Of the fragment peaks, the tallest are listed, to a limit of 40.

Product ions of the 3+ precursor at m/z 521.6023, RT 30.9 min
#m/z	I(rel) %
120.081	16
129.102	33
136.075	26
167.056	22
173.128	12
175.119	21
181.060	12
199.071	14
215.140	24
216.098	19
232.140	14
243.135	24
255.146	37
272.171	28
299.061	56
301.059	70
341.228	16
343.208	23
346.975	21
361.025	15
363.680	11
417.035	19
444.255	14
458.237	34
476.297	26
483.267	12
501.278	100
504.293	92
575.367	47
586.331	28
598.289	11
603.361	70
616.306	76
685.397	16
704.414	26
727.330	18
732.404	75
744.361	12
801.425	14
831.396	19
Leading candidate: RLAYVESQDGTAPR
Estimated confidence: very high, 99%
Modifications: none; Molecular formula: C66H107N21O23; Calculated mass: 1561.7849 Da; Precursor error: +0.1 ppm; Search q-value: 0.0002; Organism: Dreissena polymorpha; Residues the ladder does not order: R1-A3
Assigned peaks:
- immonium Y, 136.075
- y1, 175.119
- int. SQ, 216.098
- y2-NH3, 255.146
- y2, 272.171
- b3, 341.228
- y3, 343.208
- y7-H2O 2+, 363.680
- y4, 444.255
- a4, 476.297
- y5-H2O, 483.267
- y5, 501.278
- b4, 504.293
- a5, 575.367
- b5-NH3, 586.331
- y6-H2O, 598.289
- b5, 603.361
- y6, 616.306
- a6, 704.414
- y7-NH3, 727.330
- b6, 732.404
- y7, 744.361
- b7-H2O, 801.425
- y8, 831.396

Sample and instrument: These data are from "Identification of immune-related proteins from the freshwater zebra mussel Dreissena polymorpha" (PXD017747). Sample source (organism): Dreissena polymorpha. enzyme=trypsin. Mass spectrometer used: Q Exactive HF.